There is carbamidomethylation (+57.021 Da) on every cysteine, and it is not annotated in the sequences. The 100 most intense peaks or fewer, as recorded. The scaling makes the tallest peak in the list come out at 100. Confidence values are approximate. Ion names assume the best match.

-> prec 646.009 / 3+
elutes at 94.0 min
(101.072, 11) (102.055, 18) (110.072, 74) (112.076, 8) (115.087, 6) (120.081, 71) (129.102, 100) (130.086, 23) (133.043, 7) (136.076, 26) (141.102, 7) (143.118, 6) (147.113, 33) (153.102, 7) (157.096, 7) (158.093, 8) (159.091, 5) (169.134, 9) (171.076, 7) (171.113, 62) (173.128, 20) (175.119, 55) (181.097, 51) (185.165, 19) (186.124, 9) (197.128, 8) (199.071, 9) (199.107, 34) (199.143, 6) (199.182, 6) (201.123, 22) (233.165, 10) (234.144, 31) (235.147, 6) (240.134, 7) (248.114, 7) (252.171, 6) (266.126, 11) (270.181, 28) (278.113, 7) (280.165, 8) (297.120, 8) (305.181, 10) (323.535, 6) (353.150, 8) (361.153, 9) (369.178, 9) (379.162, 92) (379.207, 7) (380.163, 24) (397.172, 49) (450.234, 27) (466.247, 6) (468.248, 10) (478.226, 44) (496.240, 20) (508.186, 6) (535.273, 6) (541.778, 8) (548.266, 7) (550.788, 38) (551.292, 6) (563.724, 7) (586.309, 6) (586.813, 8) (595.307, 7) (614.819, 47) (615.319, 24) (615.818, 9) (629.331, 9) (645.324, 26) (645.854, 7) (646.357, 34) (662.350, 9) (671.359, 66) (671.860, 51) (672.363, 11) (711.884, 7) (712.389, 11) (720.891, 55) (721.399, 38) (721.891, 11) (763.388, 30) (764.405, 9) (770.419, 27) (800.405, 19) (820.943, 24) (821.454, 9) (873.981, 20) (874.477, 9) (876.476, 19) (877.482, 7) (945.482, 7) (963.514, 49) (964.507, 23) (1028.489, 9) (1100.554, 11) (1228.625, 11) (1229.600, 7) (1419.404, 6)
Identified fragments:
147.113 → y1 +K
234.144 → y2 +S
305.181 → y3 +A
548.266 → y5 +NE
763.388 → y7 +SK
876.476 → y8 +L
963.514 → y9 +S
1100.554 → y10 +H
550.788 → y10^2
586.309 → y11^2 +A
1228.625 → y12 +G
614.819 → y12^2
671.359 → y13^2 +L
720.891 → y14^2 +V
770.419 → y15^2 +V
820.943 → y16^2 +T
199.071 → b2 +(-17.03)-QS
397.172 → b4 +PT
496.240 → b5 +V
595.307 → b6 +V
129.102 → y1-H2O
130.086 → y1-NH3
266.126 → y5-NH3^2
541.778 → y10-H2O^2
662.350 → y13-H2O^2
711.884 → y14-H2O^2
712.389 → y14-NH3^2
278.113 → b3-H2O
379.162 → b4-H2O
478.226 → b5-H2O
171.076 → a2
369.178 → a4
468.248 → a5
143.118 → LG-CO internal
171.113 → LG internal
173.128 → TV-CO internal
181.097 → PT-H2O internal
199.107 → PT internal
199.143 → VV internal
201.123 → TV internal
270.181 → VLG internal
379.207 → LGAH internal
101.072 → imm Q
102.055 → imm E
110.072 → imm H
235.147 → y2 M+1
380.163 → b4-H2O M+1
551.292 → y10^2 M+1
586.813 → y11^2 M+1
615.319 → y12^2 M+1
615.818 → y12^2 M+2
671.860 → y13^2 M+1
672.363 → y13^2 M+2
721.399 → y14^2 M+1
877.482 → y8 M+1
Candidate sequences: {"(-17.03)-QSPTVVLGAHSLSKNEASK": "99%"}
Monoisotopic mass: 1935.0062 Da; Bonds covered: 15 of 18; Protein's organism: Homo sapiens; Stretches of unproven order: Q1-S2, S13-K14, N15-E16

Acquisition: The material is from Homo sapiens. Tandem mass spectra were obtained by HCD.